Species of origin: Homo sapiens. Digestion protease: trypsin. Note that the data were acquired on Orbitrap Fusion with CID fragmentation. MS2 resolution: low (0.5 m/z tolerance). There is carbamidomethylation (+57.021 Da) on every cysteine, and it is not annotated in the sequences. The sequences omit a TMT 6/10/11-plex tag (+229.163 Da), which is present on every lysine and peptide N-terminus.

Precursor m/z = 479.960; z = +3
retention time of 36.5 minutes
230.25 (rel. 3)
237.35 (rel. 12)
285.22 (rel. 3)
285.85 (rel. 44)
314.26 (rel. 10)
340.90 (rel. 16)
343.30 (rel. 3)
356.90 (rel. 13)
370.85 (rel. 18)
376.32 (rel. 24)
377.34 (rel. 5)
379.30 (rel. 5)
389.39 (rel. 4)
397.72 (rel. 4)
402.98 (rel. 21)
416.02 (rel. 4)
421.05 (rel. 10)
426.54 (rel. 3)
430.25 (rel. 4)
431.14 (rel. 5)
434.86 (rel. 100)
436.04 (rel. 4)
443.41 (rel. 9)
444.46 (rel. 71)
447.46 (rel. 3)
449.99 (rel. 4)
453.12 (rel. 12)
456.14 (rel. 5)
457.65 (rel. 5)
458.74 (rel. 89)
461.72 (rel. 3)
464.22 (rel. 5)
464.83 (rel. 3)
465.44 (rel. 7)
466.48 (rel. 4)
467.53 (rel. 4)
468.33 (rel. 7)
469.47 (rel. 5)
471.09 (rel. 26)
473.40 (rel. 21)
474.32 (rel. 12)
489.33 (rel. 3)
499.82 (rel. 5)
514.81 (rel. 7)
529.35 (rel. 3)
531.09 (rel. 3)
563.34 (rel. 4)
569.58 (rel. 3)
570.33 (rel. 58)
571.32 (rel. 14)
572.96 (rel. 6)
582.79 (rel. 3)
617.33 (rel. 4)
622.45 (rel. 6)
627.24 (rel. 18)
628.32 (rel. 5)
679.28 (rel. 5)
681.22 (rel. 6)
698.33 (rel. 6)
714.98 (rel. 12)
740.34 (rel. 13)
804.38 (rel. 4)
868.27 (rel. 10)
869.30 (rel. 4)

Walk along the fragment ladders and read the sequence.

A precursor at m/z 479.960 with charge 3+ means a neutral mass of 1436.858 Da.

With water plus a proton (19.018) as the starting point, the y ladder from the C-terminus reads:
y1 376.32: +357.30 = K(+229.16)
y2 473.40: +97.08 = P
y3 570.33: +96.93 = P
y4 698.33: +128.00 = Q
Last y ion to MH+: 739.54 = residues left unassigned

b ions, from the N-terminus, starting at a proton (1.007):
b1 343.30: +342.29 = L/I with the terminal +229.16
b3 627.24: +283.94 = perhaps F + H, or H + M(+15.99), or Q + R (order unknown)
b4 740.34: +113.10 = L/I
b5 868.27: +127.93 = Q
The whole peptide (MH+ - H2O) lies 551.58 above the last b ion, matching residues left unassigned

Reading, N- to C-terminus: L(283.94 Da)LQPPK (unresolved stretches are given as masses). Mass does not tell L from I, so L stands for either.

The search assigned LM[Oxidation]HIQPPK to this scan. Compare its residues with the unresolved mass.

The gap of 283.94 is M[Oxidation]H, calculated 284.094.
Whole peptide: calculated 1436.858 Da, measured 1436.858.

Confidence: 99%
Peak labels: 376.32 -> y1, 473.40 -> y2, 237.35 -> y2++, 570.33 -> y3, 285.85 -> y3++, 698.33 -> y4, 343.30 -> b1, 627.24 -> b3, 314.26 -> b3++, 740.34 -> b4, 370.85 -> b4++, 868.27 -> b5, 434.86 -> b5++, 377.34 -> y1 iso1, 571.32 -> y3 iso1, 628.32 -> b3 iso1, 869.30 -> b5 iso1